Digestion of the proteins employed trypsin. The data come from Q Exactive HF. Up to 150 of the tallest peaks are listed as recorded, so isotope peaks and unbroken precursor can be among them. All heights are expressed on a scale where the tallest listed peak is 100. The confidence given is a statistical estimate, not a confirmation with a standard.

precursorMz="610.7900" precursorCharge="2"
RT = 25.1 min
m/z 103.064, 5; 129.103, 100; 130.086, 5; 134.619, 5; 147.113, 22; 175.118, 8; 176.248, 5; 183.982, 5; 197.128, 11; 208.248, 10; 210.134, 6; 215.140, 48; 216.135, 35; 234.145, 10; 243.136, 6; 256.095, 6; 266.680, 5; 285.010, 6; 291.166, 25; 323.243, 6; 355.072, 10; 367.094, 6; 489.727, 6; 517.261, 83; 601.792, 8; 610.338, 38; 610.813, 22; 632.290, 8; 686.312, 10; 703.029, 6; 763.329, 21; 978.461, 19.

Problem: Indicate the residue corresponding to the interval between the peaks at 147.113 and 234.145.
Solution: The gap comes to 87.032. The residue that fits is serine (S), residue mass 87.032.

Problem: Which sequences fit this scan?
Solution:
1) ELSKMDPEGSK (confidence 90%)

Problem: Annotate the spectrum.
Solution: 129.103 = y1-H2O | 130.086 = y1-NH3 | 147.113 = y1 | 215.140 = a2 | 216.135 = y2-H2O | 234.145 = y2 | 243.136 = b2 | 291.166 = y3 | 489.727 = y9++ | 517.261 = y5 | 601.792 = precursor-H2O++ | 632.290 = y6 | 686.312 = b6-H2O | 763.329 = y7 | 978.461 = y9

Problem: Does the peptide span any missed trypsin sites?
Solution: 1 altogether: after K4.